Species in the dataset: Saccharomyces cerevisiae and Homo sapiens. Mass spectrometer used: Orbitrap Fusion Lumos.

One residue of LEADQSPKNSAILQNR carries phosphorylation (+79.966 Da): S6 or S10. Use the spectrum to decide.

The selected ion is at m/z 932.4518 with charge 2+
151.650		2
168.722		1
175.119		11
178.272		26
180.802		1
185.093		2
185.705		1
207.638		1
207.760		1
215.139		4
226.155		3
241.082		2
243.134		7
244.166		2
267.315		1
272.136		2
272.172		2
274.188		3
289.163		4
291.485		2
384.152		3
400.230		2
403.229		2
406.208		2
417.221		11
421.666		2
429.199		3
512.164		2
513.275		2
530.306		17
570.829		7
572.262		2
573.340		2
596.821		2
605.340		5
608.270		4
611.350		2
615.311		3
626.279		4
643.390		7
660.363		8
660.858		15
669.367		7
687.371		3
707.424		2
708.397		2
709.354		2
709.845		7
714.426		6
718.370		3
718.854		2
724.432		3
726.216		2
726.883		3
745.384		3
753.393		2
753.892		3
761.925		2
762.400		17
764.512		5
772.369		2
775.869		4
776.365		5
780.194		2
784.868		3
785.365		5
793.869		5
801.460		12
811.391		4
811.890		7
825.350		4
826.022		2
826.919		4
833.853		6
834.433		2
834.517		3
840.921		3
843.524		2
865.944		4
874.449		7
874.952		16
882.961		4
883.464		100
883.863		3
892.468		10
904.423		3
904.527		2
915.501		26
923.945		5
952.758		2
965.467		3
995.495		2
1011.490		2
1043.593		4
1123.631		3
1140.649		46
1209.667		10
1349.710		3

Site: S6. Peptide: LEADQS(+79.97)PKNSAILQNR. For y7 at 801.460, y8 at 915.501 and y10 at 1140.649, S6 gives a match and placement on S10 gives none.

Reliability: 99%
Fragment assignments:
| m/z | ion |
|---|---|
| 175.119 | y1 |
| 289.163 | y2 |
| 417.221 | y3 |
| 530.306 | y4 |
| 643.390 | y5 |
| 714.426 | y6 |
| 801.460 | y7 |
| 915.501 | y8 |
| 1043.593 | y9 |
| 1140.649 | y10 |
| 570.829 | y10 2+ |
| 775.869 | y13 2+ |
| 811.391 | y14 2+ |
| 243.134 | b2 |
| 429.199 | b4 |
| 272.136 | y2-NH3 |
| 513.275 | y4-NH3 |
| 1123.631 | y10-NH3 |
| 1209.667 | y11-H3PO4 |
| 605.340 | y11-H3PO4 2+ |
| 669.367 | y12-H3PO4 2+ |
| 709.354 | y12-H2O 2+ |
| 709.845 | y12-NH3 2+ |
| 726.883 | y13-H3PO4 2+ |
| 762.400 | y14-H3PO4 2+ |
| 826.919 | y15-H3PO4 2+ |
| 626.279 | b6-H3PO4 |
| 965.467 | b9-H3PO4 |
| 1349.710 | b13-H3PO4 |
| 215.139 | a2 |
| 883.464 | precursor-H3PO4 2+ |
| 923.945 | precursor-NH3 2+ |
| 226.155 | int. PK |
| 611.350 | int. PKNSAI |
| 776.365 | y13 2+ M+1 |
| 811.890 | y14 2+ M+1 |